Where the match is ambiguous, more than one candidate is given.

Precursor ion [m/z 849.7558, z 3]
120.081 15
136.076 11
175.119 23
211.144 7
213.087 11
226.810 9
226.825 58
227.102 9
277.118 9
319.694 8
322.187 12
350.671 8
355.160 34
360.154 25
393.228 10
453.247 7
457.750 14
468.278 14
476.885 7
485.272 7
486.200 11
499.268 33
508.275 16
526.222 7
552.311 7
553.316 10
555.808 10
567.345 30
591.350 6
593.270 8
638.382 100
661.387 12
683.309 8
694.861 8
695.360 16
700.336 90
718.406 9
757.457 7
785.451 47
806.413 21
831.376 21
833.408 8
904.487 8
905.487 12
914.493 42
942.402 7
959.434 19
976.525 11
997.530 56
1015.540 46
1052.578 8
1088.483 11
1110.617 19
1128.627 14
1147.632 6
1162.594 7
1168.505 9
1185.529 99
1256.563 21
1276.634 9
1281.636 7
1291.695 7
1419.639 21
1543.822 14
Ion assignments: {"b3": 638.382, "y10": 1185.529, "y6": 700.336, "b6-18": 997.530, "b4": 785.451, "b6": 1015.540, "b5": 914.493, "internal PEQ": 355.160, "b2": 567.345, "y1": 175.119, "y11": 1256.563, "y7": 831.376, "y12": 1419.639, "b7-18": 1110.617, "y8": 959.434, "Imm-F": 120.081, "b1": 468.278, "b7": 1128.627, "Imm-Y": 136.076, "internal PEQM": 486.200, "y9": 1088.483, "y10-17": 1168.505, "internal PE": 227.102, "internal FE": 277.118, "y10^2": 593.270, "y6^2": 350.671, "y6-17": 683.309, "b8": 1291.695, "internal PGQQD": 526.222, "y8-17": 942.402, "a4": 757.457}
Proposed peptide: [+304.2071]-YVAFETIYAPEQMPGQQDR
Assignment confidence: almost certain
Modifications: a TMTpro tag on the N-terminus | Monoisotopic mass: 2546.2436 Da | Precursor error: +0.8 ppm | Measured neutral mass: 2546.246 Da | Order taken from the database: P14-D18

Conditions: Peptides were generated by digestion with trypsin. Note that the instrument was Orbitrap Fusion Lumos.